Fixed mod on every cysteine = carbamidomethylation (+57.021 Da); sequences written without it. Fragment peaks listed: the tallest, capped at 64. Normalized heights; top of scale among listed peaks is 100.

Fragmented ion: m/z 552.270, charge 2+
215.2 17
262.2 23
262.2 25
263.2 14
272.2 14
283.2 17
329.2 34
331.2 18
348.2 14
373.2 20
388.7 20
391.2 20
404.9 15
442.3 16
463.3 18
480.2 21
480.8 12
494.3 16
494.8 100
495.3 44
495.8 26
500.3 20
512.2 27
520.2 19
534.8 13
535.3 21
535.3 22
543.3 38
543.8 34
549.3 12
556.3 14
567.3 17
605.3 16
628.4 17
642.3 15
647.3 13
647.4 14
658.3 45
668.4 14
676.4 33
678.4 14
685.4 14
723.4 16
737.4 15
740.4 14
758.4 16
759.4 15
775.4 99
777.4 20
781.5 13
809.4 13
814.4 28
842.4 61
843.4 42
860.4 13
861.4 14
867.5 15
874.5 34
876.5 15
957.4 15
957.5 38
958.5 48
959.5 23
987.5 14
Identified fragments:
y(8)(2+)	494.8
y(6)	775.4
b(7)	842.4
b(7) M+1	843.4
b(8)	957.5
prec-H2O(2+)	543.3
y(7)	874.5
b(3)	329.2
y(5)	676.4
y(2)	262.2
y(3)-H2O	373.2
y(3)	391.2
y(4)	520.2
b(5)-NH3	567.3
y(6)-NH3	758.4
Candidate peptides:
- DNVVREEDK, 99%
Mods: none
Chemical formula: C44H74N14O19
Explained intensity: 39%
Bond coverage: 8 of 8
Protein: Replication factor C subunit 1 (RFC1, P38630)
Order taken from the database: none

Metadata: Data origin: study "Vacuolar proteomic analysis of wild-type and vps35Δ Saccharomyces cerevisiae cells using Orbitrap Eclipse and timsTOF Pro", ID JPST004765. The sample was sourced from Saccharomyces cerevisiae. Experimental condition: strain: BY4741; material: isolated vacuoles; genotype: vps35 deletion; time: stationary phase. Peptides were generated by digestion with trypsin. MS2 resolution: low (0.5 m/z tolerance).